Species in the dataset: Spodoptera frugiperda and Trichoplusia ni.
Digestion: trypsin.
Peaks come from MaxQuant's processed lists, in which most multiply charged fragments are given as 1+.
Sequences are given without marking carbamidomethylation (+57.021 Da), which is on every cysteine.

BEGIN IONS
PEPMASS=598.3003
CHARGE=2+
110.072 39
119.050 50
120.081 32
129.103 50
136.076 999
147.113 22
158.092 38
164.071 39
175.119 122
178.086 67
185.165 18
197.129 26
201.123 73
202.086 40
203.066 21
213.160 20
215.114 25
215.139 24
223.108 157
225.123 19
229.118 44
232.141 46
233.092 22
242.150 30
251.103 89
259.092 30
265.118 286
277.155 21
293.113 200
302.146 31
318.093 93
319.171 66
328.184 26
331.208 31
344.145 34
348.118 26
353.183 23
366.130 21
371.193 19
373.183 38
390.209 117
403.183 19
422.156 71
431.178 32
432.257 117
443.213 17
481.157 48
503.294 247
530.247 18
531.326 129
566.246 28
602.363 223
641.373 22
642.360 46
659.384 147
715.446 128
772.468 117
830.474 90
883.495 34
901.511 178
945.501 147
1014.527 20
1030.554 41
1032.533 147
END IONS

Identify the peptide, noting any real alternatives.
YSDDLVIAGSR
Estimated confidence: 98%

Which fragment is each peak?
136.08 immonium Y | 158.09 y1-17 | 175.12 y1 | 185.17 int(LV-28) | 201.12 int(DL-28) | 203.07 int(SD) | 213.16 int(LV) | 223.11 a2 | 229.12 int(DL) | 233.09 b2-18 | 242.15 int(IAG) | 251.10 b2 | 302.15 y3-17 | 318.09 int(SDD) | 319.17 y3 | 344.15 int(DDL) | 348.12 b3-18 | 366.13 b3 | 373.18 y4-17 | 390.21 y4 | 431.18 int(SDDL) | 443.21 int(DDLV) | 481.16 b4 | 503.29 y5 | 602.36 y6 | 715.45 y7 | 830.47 y8 | 945.50 y9 | 1014.53 y10-18 | 1032.53 y10